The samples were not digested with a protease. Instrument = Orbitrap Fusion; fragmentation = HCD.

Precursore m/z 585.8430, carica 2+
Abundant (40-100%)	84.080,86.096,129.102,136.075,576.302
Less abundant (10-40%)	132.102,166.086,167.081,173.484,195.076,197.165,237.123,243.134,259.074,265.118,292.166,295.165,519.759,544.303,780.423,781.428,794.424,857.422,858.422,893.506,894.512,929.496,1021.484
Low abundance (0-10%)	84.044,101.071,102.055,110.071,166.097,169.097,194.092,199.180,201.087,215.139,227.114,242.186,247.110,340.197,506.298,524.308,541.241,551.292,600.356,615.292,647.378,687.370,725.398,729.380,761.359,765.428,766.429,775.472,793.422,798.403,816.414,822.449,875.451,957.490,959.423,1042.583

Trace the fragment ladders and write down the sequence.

The precursor, m/z 585.8430 with charge state 2+, has neutral mass 1169.671 Da.

y series from the C-terminal end, starting value H2O + H+ (19.018):
y1 132.102: +113.084 = L/I
y2 295.165: +163.063 = Y
y4 524.308: +229.143 = a gap consistent with K + T
y5 687.370: +163.062 = Y
y6 816.414: +129.044 = E
y7 929.496: +113.082 = L/I
y8 1042.583: +113.087 = L/I
Beyond the last y ion, up to the whole peptide (MH+): 128.10 = K

b series, N-terminal residue first, counted from a proton (1.007):
b2 242.186: +241.179 = a gap consistent with K + L/I
b? 647.378: +405.192 = unidentified residues
b? 775.472: +128.094 = K
Last b ion to whole peptide (MH+, less water): 377.20 = unidentified residues

Joining the ladders at b 775.472 and y 295.165: 101.05 = T

The matching sequence is KLIEYKTYL, which has a calculated mass of 1169.670 Da. The ladders do not distinguish L from I.

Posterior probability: 0.99
Peaks accounted for:
- 132.102: y1
- 295.165: y2
- 524.308: y4
- 687.370: y5
- 816.414: y6
- 929.496: y7
- 1042.583: y8
- 242.186: b2
- 647.378: b5
- 775.472: b6
- 506.298: y4-H2O
- 798.403: y6-H2O
- 84.044: imm(E-H2O)
- 84.080: imm(K-NH3)
- 86.096: imm(L/I)
- 102.055: imm(E)
- 136.075: imm(Y)